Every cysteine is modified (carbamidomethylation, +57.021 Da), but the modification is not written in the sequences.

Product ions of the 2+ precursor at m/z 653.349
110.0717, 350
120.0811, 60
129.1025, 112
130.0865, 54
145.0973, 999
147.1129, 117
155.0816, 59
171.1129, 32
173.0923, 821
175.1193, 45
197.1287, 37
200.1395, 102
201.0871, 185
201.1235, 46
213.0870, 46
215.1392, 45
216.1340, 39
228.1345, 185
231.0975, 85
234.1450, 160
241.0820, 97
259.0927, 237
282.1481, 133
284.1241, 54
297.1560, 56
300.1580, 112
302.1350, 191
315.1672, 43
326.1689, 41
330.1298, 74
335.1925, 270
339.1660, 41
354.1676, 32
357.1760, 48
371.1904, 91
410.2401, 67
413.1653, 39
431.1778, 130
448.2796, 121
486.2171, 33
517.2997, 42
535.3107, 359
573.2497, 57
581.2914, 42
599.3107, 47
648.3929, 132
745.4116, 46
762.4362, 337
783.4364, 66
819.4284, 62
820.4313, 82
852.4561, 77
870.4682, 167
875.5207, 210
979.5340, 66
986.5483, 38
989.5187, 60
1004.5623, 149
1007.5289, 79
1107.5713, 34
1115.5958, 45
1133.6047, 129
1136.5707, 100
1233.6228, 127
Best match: TAEEINISITSK (toss-up, 50%) / TAEEINISLTSK (toss-up, 50%)
Mass alone cannot separate the I and L versions.
Peak labels (first sequence):
| m/z | ion |
|---|---|
| 129.1025 | y(1)-H2O |
| 130.0865 | y(1)-NH3 |
| 145.0973 | a(2) |
| 147.1129 | y(1) |
| 155.0816 | b(2)-H2O |
| 173.0923 | b(2) |
| 197.1287 | int IT-H2O |
| 200.1395 | int IN-CO |
| 201.0871 | int AE |
| 201.1235 | int IS |
| 215.1392 | int IT |
| 216.1340 | y(2)-H2O |
| 228.1345 | int IN |
| 231.0975 | int EE-CO |
| 234.1450 | y(2) |
| 241.0820 | int EE-H2O |
| 259.0927 | int EE |
| 284.1241 | b(3)-H2O |
| 297.1560 | int NIS-H2O |
| 302.1350 | b(3) |
| 315.1672 | int NIS |
| 330.1298 | int AEE |
| 335.1925 | y(3) |
| 339.1660 | int EIN-H2O |
| 357.1760 | int EIN |
| 413.1653 | b(4)-H2O |
| 431.1778 | b(4) |
| 448.2796 | y(4) |
| 486.2171 | int EEIN |
| 517.2997 | y(5)-H2O |
| 535.3107 | y(5) |
| 648.3929 | y(6) |
| 745.4116 | y(7)-NH3 |
| 762.4362 | y(7) |
| 875.5207 | y(8) |
| 986.5483 | y(9)-H2O |
| 1004.5623 | y(9) |
| 1115.5958 | y(10)-H2O |
| 1133.6047 | y(10) |

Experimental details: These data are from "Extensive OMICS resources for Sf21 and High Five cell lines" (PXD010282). The study covers Spodoptera frugiperda and Trichoplusia ni. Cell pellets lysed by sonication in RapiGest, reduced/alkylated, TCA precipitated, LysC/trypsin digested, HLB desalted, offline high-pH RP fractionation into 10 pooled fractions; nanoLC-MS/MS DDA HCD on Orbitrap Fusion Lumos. Sample details: strain: Sf21; material: cells; extract: tryptic peptides, high pH reversed-phase prefractionated; method: MaxQuant Andromeda peak list, HCD FTMS. Digestion of the proteins employed trypsin. Charge deconvolution was applied to those fragments whose charge was readable.